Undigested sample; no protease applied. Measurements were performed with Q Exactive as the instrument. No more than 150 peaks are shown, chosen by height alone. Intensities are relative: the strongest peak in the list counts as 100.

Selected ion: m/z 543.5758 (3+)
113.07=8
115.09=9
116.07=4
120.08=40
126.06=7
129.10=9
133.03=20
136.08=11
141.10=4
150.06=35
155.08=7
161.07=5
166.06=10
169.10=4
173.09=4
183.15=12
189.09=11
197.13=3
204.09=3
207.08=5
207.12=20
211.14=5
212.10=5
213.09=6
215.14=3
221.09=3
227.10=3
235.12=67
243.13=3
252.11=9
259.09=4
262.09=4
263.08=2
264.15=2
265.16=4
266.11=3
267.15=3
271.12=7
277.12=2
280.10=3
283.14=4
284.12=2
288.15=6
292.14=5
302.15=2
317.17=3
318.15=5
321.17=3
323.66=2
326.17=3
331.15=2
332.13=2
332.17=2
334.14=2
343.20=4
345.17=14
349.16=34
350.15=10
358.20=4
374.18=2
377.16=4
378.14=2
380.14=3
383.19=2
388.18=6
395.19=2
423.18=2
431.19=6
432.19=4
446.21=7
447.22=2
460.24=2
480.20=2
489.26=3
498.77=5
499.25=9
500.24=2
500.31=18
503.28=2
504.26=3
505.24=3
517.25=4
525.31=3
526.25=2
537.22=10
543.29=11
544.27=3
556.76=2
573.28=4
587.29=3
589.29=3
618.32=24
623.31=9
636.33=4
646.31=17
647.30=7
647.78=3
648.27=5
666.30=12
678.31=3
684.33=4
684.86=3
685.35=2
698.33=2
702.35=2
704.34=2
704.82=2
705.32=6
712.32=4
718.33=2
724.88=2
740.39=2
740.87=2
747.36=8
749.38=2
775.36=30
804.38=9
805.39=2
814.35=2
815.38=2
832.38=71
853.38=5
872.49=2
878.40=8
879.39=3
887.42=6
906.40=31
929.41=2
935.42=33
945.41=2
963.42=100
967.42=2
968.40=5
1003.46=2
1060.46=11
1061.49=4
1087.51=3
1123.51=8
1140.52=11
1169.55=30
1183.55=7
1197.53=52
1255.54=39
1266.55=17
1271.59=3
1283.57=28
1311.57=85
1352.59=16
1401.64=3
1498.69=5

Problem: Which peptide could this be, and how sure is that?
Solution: GMRPGFEGMPHNPAM (firm)

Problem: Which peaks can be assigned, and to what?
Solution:
120.08 immonium F
141.10 PA-CO internal
150.06 y1
155.08 PG internal
161.07 a2
169.10 PA internal
207.12 PH-CO internal
212.10 NP internal
221.09 y2
235.12 PH internal
252.11 HN internal
277.12 FE internal
283.14 NPA internal
288.15 MR internal
302.15 PGF internal
317.17 a3
318.15 y3
323.66 b6++
334.14 GFE internal
345.17 b3
349.16 PHN internal
388.18 b7++
423.18 GMPH internal
446.21 PHNP internal
447.22 PHNP internal isotope
480.20 MPHN internal
517.25 PHNPA internal
618.32 a6
646.31 b6
666.30 y6
704.82 b13++
712.32 y13-NH3++
747.36 a7
775.36 b7
804.38 a8
832.38 b8
935.42 a9
945.41 b9-H2O
963.42 b9
1060.46 b10
1197.53 b11
1283.57 a12
1311.57 b12